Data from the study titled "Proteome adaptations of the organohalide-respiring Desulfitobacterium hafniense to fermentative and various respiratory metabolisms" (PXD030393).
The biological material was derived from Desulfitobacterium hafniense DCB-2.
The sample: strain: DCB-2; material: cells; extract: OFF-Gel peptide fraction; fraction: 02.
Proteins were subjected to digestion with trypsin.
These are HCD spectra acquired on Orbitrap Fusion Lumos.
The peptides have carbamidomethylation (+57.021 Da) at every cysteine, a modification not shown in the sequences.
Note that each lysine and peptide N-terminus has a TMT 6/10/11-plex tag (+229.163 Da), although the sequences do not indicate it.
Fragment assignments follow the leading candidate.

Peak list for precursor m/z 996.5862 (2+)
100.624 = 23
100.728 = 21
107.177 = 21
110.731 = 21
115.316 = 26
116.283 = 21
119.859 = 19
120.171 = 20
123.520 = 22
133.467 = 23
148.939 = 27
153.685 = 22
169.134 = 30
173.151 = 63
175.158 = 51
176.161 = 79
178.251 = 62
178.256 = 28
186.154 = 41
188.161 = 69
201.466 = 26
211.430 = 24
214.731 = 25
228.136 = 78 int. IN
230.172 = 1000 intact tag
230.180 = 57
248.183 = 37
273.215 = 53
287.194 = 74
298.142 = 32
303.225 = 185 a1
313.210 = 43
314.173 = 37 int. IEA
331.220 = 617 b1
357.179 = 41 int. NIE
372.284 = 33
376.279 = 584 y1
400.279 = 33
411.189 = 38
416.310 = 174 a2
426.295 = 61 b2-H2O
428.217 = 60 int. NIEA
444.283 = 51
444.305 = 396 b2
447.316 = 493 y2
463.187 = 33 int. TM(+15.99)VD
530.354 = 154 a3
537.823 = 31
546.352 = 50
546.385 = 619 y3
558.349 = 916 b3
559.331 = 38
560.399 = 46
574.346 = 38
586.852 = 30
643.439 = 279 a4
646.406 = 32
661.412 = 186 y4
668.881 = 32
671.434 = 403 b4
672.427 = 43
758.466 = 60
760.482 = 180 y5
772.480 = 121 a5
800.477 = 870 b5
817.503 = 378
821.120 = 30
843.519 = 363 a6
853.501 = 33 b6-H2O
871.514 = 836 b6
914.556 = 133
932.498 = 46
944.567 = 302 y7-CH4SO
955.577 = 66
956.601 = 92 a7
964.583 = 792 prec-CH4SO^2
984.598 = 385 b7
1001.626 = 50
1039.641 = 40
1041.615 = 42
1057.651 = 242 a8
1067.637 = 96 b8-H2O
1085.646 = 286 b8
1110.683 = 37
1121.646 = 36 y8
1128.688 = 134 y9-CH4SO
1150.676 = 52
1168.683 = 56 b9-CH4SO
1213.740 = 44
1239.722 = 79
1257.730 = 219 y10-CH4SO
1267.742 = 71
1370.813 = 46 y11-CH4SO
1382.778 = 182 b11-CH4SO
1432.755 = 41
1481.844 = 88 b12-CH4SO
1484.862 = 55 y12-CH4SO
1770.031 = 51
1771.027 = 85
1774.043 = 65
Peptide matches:
1. TINIEALTM(+15.99)VDVAK (99%)
Modified residues: oxidation on M9; Elemental formula: C82[13C]8H156N18[15N]2O27S; Monoisotopic mass: 1991.1379 Da; Precursor mass error: +10.0 ppm; Bonds covered: 13 of 13; Species: Desulfitobacterium hafniense; Stretches of unproven order: none